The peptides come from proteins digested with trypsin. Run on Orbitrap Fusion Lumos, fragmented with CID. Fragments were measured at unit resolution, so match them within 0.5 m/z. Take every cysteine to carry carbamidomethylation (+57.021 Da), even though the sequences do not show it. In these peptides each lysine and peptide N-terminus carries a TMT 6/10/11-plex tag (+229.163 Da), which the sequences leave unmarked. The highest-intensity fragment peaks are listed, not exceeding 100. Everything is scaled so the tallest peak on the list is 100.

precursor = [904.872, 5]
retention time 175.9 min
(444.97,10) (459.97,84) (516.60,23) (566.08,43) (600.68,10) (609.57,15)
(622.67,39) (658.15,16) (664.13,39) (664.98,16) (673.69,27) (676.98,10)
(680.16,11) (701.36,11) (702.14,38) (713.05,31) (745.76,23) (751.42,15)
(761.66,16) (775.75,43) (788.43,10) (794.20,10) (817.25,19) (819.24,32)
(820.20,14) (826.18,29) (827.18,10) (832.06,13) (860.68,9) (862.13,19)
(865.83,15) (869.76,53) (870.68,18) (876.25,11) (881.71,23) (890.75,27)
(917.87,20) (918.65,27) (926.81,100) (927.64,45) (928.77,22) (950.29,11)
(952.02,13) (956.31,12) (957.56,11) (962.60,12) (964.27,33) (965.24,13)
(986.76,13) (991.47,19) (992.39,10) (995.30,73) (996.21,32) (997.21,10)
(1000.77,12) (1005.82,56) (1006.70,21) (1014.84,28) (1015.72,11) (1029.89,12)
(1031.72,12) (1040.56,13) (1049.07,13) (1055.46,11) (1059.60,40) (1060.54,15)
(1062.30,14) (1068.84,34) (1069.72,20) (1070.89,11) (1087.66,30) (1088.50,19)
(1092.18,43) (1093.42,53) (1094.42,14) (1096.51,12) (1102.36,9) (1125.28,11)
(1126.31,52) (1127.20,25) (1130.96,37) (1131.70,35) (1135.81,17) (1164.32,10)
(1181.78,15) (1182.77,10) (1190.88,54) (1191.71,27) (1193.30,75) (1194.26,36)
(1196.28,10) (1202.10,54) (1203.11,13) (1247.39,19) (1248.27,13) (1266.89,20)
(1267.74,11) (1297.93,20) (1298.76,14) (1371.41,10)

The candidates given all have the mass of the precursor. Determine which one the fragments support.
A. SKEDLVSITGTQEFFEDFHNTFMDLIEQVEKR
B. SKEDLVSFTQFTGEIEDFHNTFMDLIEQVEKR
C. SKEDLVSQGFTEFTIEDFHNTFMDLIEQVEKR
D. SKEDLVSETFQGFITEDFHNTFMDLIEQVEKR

C, that is, SKEDLVSQGFTEFTIEDFHNTFMDLIEQVEKR.

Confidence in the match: 99%
Fragment annotation:
622.67	y8++
819.24	y11++
869.76	y12++
995.30	y14++
1068.84	y15++
1126.31	y16++
1190.88	y17++
1247.39	y18++
1297.93	y19++
1371.41	y20++
918.65	b4
459.97	b4++
1031.72	b5
516.60	b5++
609.57	b7++
673.69	b8++
702.14	b9++
964.27	b13++
1135.81	b16++
1193.30	b17++
1266.89	b18++
1093.42	b24+++
566.08	b6++ or y7++
775.75	b10++ or a3
890.75	b12++ or b19+++